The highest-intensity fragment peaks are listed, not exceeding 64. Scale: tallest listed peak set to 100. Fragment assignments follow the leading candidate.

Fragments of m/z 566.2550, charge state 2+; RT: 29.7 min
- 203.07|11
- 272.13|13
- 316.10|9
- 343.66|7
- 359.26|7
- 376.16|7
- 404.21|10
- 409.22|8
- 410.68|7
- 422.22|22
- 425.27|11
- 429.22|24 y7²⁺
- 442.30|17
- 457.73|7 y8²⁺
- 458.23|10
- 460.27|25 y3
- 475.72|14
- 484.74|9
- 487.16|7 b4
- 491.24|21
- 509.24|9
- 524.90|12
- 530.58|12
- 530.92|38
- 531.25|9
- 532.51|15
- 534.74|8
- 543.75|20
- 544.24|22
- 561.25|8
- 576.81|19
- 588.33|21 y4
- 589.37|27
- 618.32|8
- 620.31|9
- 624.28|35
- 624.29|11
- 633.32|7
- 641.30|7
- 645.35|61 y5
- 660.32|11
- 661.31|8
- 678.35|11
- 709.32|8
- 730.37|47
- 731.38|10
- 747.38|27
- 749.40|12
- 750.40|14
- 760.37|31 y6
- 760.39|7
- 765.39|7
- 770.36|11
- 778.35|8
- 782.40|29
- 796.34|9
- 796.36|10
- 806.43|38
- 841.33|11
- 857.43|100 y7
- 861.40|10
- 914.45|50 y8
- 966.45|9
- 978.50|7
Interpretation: [+57.0215]-C[+57.0215]GPDGQWVR (confidence 70%); alternatively something unlisted (confidence 30%)
Observed mass: 1130.495 Da

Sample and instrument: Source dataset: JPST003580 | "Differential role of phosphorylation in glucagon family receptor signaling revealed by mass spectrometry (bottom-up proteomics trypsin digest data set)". The sample analysed here came from Homo sapiens. Recorded for this sample: strain: FreeStyle 293-F; material: cells; treatment: vehicle (DMSO); time: 10 min. The digest was prepared with trypsin.